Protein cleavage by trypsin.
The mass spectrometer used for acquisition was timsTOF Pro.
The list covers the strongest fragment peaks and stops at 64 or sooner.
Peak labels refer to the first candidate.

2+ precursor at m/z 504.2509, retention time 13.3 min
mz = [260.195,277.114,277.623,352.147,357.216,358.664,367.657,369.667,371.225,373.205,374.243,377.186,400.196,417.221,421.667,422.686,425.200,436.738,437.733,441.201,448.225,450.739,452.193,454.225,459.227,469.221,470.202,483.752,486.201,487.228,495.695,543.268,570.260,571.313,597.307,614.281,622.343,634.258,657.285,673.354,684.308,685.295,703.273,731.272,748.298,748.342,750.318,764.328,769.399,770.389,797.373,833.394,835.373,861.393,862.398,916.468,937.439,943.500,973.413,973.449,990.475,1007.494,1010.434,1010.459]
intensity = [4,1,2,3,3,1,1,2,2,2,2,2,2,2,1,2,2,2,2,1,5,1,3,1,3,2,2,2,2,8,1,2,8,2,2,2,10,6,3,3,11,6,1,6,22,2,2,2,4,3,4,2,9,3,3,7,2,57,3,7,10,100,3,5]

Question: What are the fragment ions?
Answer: 260.195 y2, 374.243 y3, 400.196 b3, 487.228 b4, 634.258 b5, 748.298 b6, 861.393 b7, 357.216 y3-NH3, 833.394 y7-H2O, 469.221 b4-H2O, 470.202 b4-NH3, 684.308 b6-CH4SO, 731.272 b6-NH3, 422.686 b7-NH3++, 1007.494 p, 862.398 b7 M+1

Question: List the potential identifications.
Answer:
1) RENSM(ox)NIK, 99%

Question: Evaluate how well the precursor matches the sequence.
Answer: That is an error of +0.7 ppm, since the calculated m/z is 504.2506.